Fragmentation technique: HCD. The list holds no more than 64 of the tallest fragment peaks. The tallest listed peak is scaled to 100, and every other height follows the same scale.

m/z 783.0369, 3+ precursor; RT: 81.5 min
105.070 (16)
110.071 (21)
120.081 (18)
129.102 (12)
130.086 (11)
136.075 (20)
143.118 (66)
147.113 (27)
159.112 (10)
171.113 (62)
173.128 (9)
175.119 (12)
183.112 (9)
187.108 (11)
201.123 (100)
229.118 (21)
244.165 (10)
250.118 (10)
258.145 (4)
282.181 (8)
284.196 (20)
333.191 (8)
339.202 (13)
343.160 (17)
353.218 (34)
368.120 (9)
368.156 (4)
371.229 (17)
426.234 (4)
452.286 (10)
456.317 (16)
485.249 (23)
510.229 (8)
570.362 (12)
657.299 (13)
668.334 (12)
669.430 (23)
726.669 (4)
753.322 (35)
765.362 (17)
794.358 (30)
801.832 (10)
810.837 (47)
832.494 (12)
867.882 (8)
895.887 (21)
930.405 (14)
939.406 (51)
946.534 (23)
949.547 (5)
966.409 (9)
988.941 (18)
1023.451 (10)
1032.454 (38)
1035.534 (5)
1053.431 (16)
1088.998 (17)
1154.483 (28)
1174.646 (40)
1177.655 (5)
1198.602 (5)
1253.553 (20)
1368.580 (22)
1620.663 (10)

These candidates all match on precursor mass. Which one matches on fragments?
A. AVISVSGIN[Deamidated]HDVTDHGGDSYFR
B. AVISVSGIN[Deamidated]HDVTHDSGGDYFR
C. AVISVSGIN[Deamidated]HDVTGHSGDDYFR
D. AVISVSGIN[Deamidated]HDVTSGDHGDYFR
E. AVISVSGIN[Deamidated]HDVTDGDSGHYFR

D
A count of matched b and y ions gives 17 for A, 18 for B, 17 for C, 20 for D and 17 for E.

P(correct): 99%
Peaks accounted for:
* 110.07 = immonium H
* 120.08 = immonium F
* 136.08 = immonium Y
* 143.12 = a2
* 159.11 = int(SV-CO)
* 171.11 = b2
* 173.13 = int(IS-CO)
* 175.12 = y1
* 183.11 = int(IS-H2O)
* 187.11 = int(SV)
* 201.12 = int(IS)
* 229.12 = int(IN[Deamidated])
* 258.15 = int(SGI)
* 284.20 = b3
* 353.22 = b4-H2O
* 368.12 = int(N[Deamidated]HD)
* 371.23 = b4
* 452.29 = b5-H2O
* 485.25 = y3
* 657.30 = y5
* 753.32 = y13²⁺
* 794.36 = y6
* 801.83 = y14-H2O²⁺
* 810.84 = y14²⁺
* 895.89 = y16²⁺
* 930.41 = y17-H2O²⁺
* 939.41 = y17²⁺
* 966.41 = y8
* 988.94 = y18²⁺
* 1023.45 = y19-H2O²⁺
* 1032.45 = y19²⁺
* 1053.43 = y9
* 1089.00 = y20²⁺
* 1154.48 = y10
* 1253.55 = y11
* 1368.58 = y12
* 1620.66 = y14